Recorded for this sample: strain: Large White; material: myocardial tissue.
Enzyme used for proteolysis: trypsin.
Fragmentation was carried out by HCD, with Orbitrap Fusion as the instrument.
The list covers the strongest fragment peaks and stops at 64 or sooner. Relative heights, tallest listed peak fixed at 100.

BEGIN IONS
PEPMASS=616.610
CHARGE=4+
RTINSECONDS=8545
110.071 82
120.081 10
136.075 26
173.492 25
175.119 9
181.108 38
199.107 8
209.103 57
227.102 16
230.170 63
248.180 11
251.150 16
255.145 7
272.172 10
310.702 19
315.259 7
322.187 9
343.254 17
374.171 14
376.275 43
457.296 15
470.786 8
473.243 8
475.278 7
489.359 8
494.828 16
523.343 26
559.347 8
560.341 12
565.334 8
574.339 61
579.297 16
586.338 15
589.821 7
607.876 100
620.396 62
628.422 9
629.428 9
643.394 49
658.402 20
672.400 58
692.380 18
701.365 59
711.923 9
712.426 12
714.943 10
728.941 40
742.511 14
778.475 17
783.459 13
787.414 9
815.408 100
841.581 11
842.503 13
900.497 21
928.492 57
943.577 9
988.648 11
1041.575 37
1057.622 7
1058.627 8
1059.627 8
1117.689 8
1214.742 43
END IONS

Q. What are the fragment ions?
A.
175.119: y1 +R
272.172: y2 +P
629.428: y3 +K(tmt)
742.511: y4 +I
841.581: y5 +V
988.648: y6 +F
494.828: y6²⁺
1117.689: y7 +E
559.347: y7²⁺
1214.742: y8 +P
607.876: y8²⁺
643.394: y9²⁺ +A
711.923: y10²⁺ +H
343.254: b1 +(tmt)-L
457.296: b2 +N
586.338: b3 +E
701.365: b4 +D
815.408: b5 +N
928.492: b6 +L
1041.575: b7 +L
589.821: b8²⁺ +H
255.145: y2-NH3
315.259: a1
787.414: a5
900.497: a6
181.108: internal HA-CO
199.107: internal PE-CO
209.103: internal HA
227.102: internal PE
251.150: internal LH
322.187: internal LHA
374.171: internal PEF
943.577: internal PEFVIK(tmt)
110.071: imm(H)
120.081: imm(F)
230.170: intact tag
712.426: y10²⁺ M+1

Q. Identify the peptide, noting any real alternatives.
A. (tmt)-LNEDNLLHAPEFVIK(tmt)PR (prob. 99%)

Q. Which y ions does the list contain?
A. y1, y2, y3, y4, y5, y6, y7, y8, y9 and y10.

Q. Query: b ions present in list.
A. b1, b2, b3, b4, b5, b6, b7 and b8.